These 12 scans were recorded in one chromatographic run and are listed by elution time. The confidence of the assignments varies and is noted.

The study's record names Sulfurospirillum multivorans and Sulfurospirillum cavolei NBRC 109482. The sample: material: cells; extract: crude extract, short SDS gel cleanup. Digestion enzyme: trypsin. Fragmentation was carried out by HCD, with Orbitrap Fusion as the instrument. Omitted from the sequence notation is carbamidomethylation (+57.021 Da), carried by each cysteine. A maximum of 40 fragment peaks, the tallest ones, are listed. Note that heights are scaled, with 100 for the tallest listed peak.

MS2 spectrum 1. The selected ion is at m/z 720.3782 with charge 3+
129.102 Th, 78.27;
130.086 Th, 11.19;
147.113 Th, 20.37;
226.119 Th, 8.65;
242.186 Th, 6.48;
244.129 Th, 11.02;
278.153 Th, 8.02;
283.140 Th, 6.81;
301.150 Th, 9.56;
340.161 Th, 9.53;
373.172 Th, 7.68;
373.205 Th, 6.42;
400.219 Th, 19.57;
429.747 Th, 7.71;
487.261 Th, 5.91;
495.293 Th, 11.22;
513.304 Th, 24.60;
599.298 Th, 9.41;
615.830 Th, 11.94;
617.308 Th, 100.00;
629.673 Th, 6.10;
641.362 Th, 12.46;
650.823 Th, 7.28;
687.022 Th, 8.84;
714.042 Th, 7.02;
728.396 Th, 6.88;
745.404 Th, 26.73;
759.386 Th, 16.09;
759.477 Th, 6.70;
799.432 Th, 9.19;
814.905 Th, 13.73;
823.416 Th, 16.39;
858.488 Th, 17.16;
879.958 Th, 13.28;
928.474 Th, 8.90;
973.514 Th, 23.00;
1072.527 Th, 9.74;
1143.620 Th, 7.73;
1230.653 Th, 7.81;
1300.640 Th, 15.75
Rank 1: VGDKIQSAESGLDIKPGNAMK at M+1
Certainty: almost certain, 99%
Intensity explained: 95% | Cleavages seen: 16 of 20 | Protein: Large ribosomal subunit protein uL2 (rplB, A0AA86AND8) | Order taken from the database: G2-D3, P16-A19
Matched peaks:
a2 129.102
y1-NH3 130.086
y1 147.113
internal KI 242.186
a3 244.129
y2 278.153
internal GDK 301.150
internal PGNA 340.161
internal SGLD 373.172
y7++ 373.205
b4 400.219
y8++ 429.747
y9++ 487.261
b5-H2O 495.293
b5 513.304
y12++ 615.830
y6 617.308
y18+++ 629.673
b6 641.362
b13++ 650.823
y20+++ 687.022
parent-H2O+++ 714.042
b7 728.396
y7 745.404
y15++ 759.386
b8 799.432
y16-NH3++ 814.905
y16++ 823.416
y8 858.488
y17++ 879.958
b9 928.474
y9 973.514
b11 1072.527
y11 1143.620
y12 1230.653
b13 1300.640

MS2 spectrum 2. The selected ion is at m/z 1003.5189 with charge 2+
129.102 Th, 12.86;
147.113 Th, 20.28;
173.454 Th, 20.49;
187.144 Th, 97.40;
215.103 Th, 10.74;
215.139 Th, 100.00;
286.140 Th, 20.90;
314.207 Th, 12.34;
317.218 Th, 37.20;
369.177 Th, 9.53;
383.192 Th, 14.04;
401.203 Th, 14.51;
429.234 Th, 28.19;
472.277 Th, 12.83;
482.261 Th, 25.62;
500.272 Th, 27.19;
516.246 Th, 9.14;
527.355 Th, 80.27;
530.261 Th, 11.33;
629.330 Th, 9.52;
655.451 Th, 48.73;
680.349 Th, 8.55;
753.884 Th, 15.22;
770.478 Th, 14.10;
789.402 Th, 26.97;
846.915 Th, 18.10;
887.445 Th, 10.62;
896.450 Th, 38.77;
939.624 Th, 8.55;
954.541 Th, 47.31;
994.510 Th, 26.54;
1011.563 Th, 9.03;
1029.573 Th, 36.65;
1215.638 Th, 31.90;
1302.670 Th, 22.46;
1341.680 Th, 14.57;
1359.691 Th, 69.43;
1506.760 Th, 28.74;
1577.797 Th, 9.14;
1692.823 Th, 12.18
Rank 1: TIVDAFGSGEGW(ox)DKPIGLK
Certainty: more likely than not, 75%
Matched peaks:
y1-H2O 129.102
y1 147.113
a2 187.144
internal VD 215.103
b2 215.139
internal VDA 286.140
b3 314.207
y3 317.218
b4 429.234
a5 472.277
b5-H2O 482.261
b5 500.272
y5 527.355
b6-H2O 629.330
y6 655.451
y13++ 680.349
y14++ 753.884
y7 770.478
y15++ 789.402
y16++ 846.915
y17-H2O++ 887.445
y17++ 896.450
y8-H2O 954.541
parent-H2O++ 994.510
y9-H2O 1011.563
y9 1029.573
y11 1215.638
y12 1302.670
y13-H2O 1341.680
y13 1359.691
y14 1506.760
y15 1577.797
y16 1692.823

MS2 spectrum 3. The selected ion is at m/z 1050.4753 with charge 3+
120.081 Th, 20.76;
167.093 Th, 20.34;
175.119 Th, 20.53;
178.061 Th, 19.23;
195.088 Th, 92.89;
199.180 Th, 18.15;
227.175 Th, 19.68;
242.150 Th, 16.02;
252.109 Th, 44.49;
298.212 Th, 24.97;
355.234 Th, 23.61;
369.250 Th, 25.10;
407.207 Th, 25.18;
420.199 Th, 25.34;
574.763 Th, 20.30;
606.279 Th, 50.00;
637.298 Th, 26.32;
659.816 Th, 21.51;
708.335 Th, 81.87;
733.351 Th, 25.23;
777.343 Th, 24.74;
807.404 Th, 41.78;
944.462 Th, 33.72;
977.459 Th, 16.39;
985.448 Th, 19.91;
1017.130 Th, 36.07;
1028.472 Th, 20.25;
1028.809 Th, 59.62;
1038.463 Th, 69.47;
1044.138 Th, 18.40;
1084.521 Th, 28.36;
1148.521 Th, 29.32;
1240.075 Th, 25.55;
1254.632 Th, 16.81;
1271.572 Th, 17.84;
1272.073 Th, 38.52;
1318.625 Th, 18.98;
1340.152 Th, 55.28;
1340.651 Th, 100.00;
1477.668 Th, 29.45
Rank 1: GHGPAWGNSLFEDNAEFGLGM(ox)HVATETMR at M+2
Certainty: highly likely, 95%
Intensity explained: 64% | Cleavages seen: 15 of 28 | Protein: Pyruvate-ferredoxin/flavodoxin oxidoreductase (por, A0AA86AQI5) | Order taken from the database: G1-H2, P4-A5, G7-N8, S9-L10, F11-E16, G18-L19, G20-M21, T25-E26, T27-M28
Matched peaks:
imm(F) 120.081
a2 167.093
y1 175.119
b2 195.088
b3 252.109
y3 407.207
b5 420.199
y10++ 574.763
b6 606.279
y5 637.298
y12++ 659.816
y6 708.335
y13++ 733.351
b8 777.343
y7 807.404
y8 944.462
b10 977.459
parent-CH4SO+++ 1028.472
parent-CH4SO+++ 13C 1028.809
parent-NH3+++ 1044.138
y10-CH4SO 1084.521
y10 1148.521
y12-CH4SO 1254.632
y23++ 1271.572
y23++ 13C 1272.073
y12 1318.625

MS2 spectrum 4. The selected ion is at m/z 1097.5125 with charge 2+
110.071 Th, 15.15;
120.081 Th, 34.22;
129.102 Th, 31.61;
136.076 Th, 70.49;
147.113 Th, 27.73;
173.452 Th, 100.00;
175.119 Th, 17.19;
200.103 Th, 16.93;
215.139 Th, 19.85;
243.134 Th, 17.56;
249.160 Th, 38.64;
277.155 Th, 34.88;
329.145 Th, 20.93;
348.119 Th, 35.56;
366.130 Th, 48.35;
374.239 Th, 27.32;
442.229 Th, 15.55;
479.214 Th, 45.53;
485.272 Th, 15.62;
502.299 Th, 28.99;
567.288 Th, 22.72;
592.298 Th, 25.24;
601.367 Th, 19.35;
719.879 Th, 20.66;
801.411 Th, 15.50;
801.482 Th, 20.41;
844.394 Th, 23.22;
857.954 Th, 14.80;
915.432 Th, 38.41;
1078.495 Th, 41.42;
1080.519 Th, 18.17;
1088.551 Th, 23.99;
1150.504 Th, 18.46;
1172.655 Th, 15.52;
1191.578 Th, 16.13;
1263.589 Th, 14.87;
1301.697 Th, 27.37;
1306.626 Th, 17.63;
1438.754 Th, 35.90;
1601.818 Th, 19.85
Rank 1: YLFSNDFNLYANYGTAYR at M+2
Certainty: highly likely, 90%
Intensity explained: 30% | Cleavages seen: 7 of 17 | Protein: Outer membrane receptor (SMUL_2085, A0AA86AM44) | Order taken from the database: Y1-L2, F3-N8, N12-Y13, G14-Y17
Matched peaks:
imm(F) 120.081
imm(Y) 136.076
y1 175.119
a2 249.160
b2 277.155
y5 567.288
y7 844.394
y8 915.432
y9 1078.495
y10 1191.578

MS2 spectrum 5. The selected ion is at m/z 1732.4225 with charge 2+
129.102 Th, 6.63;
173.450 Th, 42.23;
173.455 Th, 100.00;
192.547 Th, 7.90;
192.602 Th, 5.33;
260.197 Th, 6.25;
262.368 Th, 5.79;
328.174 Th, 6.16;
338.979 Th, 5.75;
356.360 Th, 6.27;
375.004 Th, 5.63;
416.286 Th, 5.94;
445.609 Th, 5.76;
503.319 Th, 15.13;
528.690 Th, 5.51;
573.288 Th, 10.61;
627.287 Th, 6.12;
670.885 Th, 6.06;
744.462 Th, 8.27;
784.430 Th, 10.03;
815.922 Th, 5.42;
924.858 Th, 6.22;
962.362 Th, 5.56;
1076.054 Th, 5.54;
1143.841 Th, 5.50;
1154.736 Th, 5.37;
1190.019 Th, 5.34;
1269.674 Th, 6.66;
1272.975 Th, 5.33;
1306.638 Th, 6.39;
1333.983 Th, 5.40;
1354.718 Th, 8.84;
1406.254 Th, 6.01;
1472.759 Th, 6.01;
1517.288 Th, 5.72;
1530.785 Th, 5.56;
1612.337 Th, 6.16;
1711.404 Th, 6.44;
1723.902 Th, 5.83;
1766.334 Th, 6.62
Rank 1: LQEVTGRPFVTAGDLVEATQDTGAYVQISGVLK at M+1
Certainty: about even, 55%
Matched peaks:
y1-H2O 129.102
y2 260.197
y4 416.286
y5 503.319
y7 744.462
b7 784.430

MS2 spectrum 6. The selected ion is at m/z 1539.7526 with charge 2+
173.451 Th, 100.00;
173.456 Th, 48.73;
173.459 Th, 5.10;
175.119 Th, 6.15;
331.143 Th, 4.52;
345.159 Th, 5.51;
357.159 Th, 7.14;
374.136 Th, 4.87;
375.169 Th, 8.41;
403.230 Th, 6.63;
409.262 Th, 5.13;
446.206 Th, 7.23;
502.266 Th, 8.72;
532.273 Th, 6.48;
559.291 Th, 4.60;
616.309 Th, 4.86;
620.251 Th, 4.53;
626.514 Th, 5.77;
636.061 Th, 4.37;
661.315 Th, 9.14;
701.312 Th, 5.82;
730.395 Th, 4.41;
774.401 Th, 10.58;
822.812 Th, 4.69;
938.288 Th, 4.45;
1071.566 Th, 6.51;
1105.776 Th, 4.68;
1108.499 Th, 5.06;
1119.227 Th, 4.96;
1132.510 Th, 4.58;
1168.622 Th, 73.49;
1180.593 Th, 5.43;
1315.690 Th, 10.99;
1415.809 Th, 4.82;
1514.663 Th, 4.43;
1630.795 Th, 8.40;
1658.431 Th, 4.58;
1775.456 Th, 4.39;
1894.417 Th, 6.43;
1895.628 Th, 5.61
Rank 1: LCTIACPYGAINIDAEFPPSIIEEVER at M+1
Certainty: more likely than not, 80%
Next best: LCTIACPYGAIN(deam)IDAEFPPSIIEEVER, less likely, 5%
The 1 Da shift has two readings: isotope or deamidation.
Protein: Hydrogenase-4 component A, iron-sulfur cluster containing subunit (hyfA, A0AA86ANB0)
Matched peaks for the first candidate:
y1 175.119
internal IAC 345.159
b3-H2O 357.159
b3 375.169
y3 403.230
internal CTIA 446.206
internal PYGAI 502.266
y4 532.273
b5 559.291
internal PYGAIN 616.309
y5 661.315
b6-H2O 701.312
y6 774.401
y9 1071.566
y10 1168.622
y11 1315.690
y14 1630.795

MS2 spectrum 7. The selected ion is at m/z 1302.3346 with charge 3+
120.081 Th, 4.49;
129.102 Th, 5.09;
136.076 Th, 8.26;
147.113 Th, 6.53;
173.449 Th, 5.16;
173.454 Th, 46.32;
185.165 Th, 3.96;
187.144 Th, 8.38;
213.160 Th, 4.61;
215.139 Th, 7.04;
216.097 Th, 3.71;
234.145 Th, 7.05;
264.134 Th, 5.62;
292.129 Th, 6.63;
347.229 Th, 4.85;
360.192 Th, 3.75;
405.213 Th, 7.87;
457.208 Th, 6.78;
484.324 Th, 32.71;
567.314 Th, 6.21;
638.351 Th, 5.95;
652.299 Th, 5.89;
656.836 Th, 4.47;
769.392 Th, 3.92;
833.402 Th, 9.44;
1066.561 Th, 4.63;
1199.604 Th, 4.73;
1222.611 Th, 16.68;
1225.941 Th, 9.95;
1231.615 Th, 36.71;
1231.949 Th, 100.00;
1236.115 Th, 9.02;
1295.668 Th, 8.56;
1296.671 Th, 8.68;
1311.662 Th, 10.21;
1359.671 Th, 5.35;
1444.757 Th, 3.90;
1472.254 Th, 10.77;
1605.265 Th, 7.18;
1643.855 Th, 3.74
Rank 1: unassigned

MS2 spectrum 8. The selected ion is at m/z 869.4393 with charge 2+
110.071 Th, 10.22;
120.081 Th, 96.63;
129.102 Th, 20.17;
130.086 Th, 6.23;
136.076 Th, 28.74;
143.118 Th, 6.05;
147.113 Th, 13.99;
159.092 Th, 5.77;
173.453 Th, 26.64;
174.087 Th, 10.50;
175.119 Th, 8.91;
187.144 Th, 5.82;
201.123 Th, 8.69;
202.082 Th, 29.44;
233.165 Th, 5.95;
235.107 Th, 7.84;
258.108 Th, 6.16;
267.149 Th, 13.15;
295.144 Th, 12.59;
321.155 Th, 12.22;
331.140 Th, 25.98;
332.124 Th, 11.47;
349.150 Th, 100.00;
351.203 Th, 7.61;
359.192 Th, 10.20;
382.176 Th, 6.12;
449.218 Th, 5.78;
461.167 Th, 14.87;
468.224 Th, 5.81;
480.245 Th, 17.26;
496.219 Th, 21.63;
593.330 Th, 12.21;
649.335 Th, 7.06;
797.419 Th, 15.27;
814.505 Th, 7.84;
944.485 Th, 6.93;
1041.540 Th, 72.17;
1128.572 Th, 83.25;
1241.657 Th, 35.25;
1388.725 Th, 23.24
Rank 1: NSFFISPFGFIEGFK at M+1
Certainty: almost certain, 99%
Intensity explained: 83% | Cleavages seen: 11 of 14 | Protein: Flagellum-specific ATP synthase FliI (fliI, A0AA86E3V9) | Order taken from the database: N1-S2, G9-F10, G13-F14
Matched peaks:
imm(F) 120.081
y1-H2O 129.102
y1-NH3 130.086
y1 147.113
a2 174.087
internal IS 201.123
b2 202.082
internal SF 235.107
internal FF-CO 267.149
internal FF 295.144
a3 321.155
b3-H2O 331.140
b3-NH3 332.124
b3 349.150
y3 351.203
internal SFF 382.176
internal PFGF 449.218
a4 468.224
y4 480.245
b4 496.219
y5 593.330
y7 797.419
y8 944.485
y9 1041.540
y10 1128.572
y11 1241.657
y12 1388.725

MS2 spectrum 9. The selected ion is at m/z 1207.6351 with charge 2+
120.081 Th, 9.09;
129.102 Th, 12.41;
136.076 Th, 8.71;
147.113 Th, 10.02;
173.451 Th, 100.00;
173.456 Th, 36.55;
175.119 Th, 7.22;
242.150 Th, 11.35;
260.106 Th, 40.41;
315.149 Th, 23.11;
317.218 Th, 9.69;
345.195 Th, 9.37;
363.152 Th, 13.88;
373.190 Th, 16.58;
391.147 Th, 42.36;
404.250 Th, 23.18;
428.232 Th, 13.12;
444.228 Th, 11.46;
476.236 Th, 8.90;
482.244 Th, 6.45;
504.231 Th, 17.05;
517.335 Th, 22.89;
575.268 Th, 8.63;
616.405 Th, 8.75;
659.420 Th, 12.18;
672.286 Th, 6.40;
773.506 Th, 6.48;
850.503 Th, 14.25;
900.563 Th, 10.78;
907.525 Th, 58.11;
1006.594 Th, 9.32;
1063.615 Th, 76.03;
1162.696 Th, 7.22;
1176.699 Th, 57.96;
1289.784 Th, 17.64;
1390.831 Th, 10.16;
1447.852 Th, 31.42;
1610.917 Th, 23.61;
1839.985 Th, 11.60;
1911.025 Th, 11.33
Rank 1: MAGMIANN(deam)YGTILGVGSFVLSAVK
Certainty: less likely, 35%
Next best: MAGMIANNYGTILGVGSFVLSAVK at M+1, less likely, 30%; MAGMIAN(deam)NYGTILGVGSFVLSAVK, less likely, 25%
The 1 Da shift has two readings: isotope or deamidation.
Protein: D-lactate dehydrogenase (cytochrome) (SMUL_0787, A0AA86DYV9)
Matched peaks for the first candidate:
imm(F) 120.081
y1-H2O 129.102
imm(Y) 136.076
y1 147.113
b3 260.106
y3 317.218
a4 363.152
internal AGMI 373.190
b4 391.147
y4 404.250
a5 476.236
b5 504.231
y5 517.335
b6 575.268
y6 616.405
b7-NH3 672.286
y8 850.503
y9 907.525
y10 1006.594
y11 1063.615
y12 1176.699
y13 1289.784
y14 1390.831
y15 1447.852
y16 1610.917
y18 1839.985
y19 1911.025

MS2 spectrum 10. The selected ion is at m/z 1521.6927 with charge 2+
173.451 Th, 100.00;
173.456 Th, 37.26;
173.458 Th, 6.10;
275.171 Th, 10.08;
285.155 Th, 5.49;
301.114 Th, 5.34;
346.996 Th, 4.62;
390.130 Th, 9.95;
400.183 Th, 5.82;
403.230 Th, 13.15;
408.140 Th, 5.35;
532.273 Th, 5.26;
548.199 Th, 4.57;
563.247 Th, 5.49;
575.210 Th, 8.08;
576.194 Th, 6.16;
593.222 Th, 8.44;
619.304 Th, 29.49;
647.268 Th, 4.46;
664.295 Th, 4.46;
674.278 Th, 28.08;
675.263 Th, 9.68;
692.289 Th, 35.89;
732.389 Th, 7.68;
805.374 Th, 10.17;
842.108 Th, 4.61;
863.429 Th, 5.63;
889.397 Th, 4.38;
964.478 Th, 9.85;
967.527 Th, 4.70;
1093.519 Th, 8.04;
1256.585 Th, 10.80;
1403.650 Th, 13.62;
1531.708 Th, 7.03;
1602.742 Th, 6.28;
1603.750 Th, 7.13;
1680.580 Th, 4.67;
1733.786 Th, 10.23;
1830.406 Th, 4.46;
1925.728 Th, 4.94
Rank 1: EYDANVITSSVEMAQFYETMISEGAGAK at M+1
Certainty: almost certain, 99%
Intensity explained: 61% | Cleavages seen: 17 of 27 | Protein: Aspartyl/glutamyl-tRNA(Asn/Gln) amidotransferase subunit B (gatB, A0AA86ALF9) | Order taken from the database: E1-D3, A4-N5, T8-E12, G24-A25, G26-K28
Matched peaks:
y3 275.171
internal ANV 285.155
internal DAN 301.114
b3-H2O 390.130
internal DANV 400.183
y5 403.230
b3 408.140
y6 532.273
b5-H2O 575.210
b5-NH3 576.194
b5 593.222
y7 619.304
a6 664.295
b6-H2O 674.278
b6-NH3 675.263
b6 692.289
y8 732.389
b7 805.374
y9 863.429
b8-NH3 889.397
y10 964.478
y11 1093.519
y12 1256.585
y13 1403.650
y14 1531.708
y15 1602.742
y15 13C 1603.750
y16 1733.786

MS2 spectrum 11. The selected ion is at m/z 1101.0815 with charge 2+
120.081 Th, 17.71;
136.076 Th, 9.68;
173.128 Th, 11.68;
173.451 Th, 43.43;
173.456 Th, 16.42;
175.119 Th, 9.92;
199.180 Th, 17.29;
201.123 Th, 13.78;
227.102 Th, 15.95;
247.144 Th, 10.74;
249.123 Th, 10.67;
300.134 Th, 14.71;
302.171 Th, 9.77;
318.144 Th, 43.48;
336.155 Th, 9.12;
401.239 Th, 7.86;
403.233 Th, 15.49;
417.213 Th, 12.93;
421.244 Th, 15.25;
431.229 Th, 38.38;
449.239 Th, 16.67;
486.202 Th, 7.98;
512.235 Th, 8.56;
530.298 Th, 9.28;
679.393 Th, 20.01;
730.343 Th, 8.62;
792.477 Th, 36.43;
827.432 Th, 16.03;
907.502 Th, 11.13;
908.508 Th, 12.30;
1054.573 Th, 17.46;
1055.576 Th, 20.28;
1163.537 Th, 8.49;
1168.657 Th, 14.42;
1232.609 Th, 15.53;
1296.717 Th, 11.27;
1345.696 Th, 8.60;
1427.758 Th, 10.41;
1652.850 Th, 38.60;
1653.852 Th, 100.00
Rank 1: FTSIVPEMQLFDLPFIFR at M+1
Certainty: highly likely, 85%
Next best: FTSIVPEMQLFDLPFLFR at M+1, less likely, 10%
These differ only by I and L, which have the same mass.
Intensity explained: 61% | Cleavages seen: 9 of 17 | Order taken from the database: F1-T2, P6-L10, P14-F17
Matched peaks for the first candidate:
imm(F) 120.081
y1 175.119
b2 249.123
internal TSI 302.171
b3-H2O 318.144
b3 336.155
internal TSIV 401.239
a4 421.244
b4-H2O 431.229
b4 449.239
internal PEMQ 486.202
b5-H2O 530.298
y5 679.393
y6 792.477
y7 907.502
y7 13C 908.508
y8 1054.573
y8 13C 1055.576
y13 1652.850
y13 13C 1653.852

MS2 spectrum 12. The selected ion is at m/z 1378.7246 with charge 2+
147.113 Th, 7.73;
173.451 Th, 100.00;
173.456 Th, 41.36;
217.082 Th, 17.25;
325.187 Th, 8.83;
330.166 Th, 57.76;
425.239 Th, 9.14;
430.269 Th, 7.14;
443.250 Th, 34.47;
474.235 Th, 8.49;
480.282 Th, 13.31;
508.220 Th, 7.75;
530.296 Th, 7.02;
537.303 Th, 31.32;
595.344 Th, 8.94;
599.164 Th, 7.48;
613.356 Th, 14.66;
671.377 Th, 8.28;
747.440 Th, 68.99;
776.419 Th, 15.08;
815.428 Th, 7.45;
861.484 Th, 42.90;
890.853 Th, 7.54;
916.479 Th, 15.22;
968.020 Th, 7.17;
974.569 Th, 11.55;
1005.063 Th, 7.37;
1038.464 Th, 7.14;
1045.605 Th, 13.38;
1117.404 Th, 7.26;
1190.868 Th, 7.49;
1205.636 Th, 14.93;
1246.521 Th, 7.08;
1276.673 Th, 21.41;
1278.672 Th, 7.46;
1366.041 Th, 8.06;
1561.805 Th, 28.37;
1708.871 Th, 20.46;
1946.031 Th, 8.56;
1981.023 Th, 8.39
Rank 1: SEILLGYGTIFGDLACAINPIGGLYK at M+1
Certainty: almost certain, 99%
Intensity explained: 63% | Cleavages seen: 16 of 25 | Protein: NH(3)-dependent NAD(+) synthetase (nadE, A0AA86AMJ9) | Order taken from the database: S1-E2, L5-G6, G8-I10, G12-L14, P20-I21, G23-Y25
Matched peaks:
y1 147.113
b2 217.082
internal INP 325.187
b3 330.166
b4-H2O 425.239
b4 443.250
y4 480.282
y5 537.303
b6-H2O 595.344
b6 613.356
y7 747.440
b7 776.419
b8-H2O 815.428
y8 861.484
b9-H2O 916.479
y9 974.569
y10 1045.605
y11 1205.636
y12 1276.673
y15 1561.805
y16 1708.871